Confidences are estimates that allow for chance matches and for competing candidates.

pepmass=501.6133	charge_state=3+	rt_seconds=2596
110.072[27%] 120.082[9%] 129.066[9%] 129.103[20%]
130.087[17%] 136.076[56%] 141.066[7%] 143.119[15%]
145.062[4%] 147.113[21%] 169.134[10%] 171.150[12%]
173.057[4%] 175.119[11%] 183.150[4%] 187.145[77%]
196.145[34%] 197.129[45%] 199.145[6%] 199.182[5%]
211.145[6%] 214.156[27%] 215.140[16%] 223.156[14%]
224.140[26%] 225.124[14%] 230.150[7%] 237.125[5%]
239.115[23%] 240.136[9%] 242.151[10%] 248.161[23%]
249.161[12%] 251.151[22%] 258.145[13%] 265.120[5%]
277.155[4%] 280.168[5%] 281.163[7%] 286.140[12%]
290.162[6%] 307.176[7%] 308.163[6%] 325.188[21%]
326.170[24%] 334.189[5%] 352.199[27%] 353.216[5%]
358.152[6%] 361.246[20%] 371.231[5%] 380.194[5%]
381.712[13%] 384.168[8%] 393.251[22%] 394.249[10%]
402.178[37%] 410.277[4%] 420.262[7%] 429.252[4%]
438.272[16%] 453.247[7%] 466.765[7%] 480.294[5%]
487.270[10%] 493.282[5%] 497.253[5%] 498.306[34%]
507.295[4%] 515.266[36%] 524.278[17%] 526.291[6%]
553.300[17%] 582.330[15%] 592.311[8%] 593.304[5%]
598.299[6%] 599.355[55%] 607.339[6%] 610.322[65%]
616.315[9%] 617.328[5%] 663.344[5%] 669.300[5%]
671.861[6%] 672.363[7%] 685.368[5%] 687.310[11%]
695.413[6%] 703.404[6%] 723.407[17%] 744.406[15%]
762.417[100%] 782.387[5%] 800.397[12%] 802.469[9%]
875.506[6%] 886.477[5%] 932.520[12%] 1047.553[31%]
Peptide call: QLTLN(deam)GIYTHITK 0.99
Mods: deamidation on N5; Mass error: +2.7 ppm; Intensity explained: 74%; Source protein: Forkhead box protein K2 (FOXK2, Q01167); Protein positions: 278-290
Assigned peaks:
y6: 762.42
internal LT-CO: 187.15
b6-H2O: 610.32
imm Y: 136.08
y5: 599.36
internal LT-H2O: 197.13
internal YTH: 402.18
internal IYTH: 515.27
y4: 498.31
y9: 1047.55
internal THI: 352.20
imm H: 110.07
a2: 214.16
b2-H2O: 224.14
b3-NH3: 326.17
internal TH: 239.12
y2: 248.16
internal HI: 251.15
y1: 147.11
b3-H2O: 325.19
y3: 361.25
y1-H2O: 129.10
y9^2+: 524.28
b5-H2O: 553.30
b7-H2O: 723.41
y1-NH3: 130.09
b4-H2O: 438.27
internal LT: 215.14
y5-NH3: 582.33
y6-H2O: 744.41
internal HI-CO: 223.16
b2-NH3: 225.12
y6^2+: 381.71
y8: 932.52
internal IY-CO: 249.16
internal LN(deam)G: 286.14
b2: 242.15
internal YTH-H2O: 384.17
y8^2+: 466.77
y2-H2O: 230.15
internal THIT: 453.25
y7: 875.51
internal YT: 265.12
internal THI-H2O: 334.19
y4-H2O: 480.29
b8-H2O: 886.48
internal YT-CO: 237.13
internal IY: 277.16
y7-H2O^2+: 429.25
internal N(deam)G: 173.06
internal N(deam)G-CO: 145.06

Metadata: Taxonomy: Homo sapiens. enzyme=trypsin. Fragmentation was done with HCD.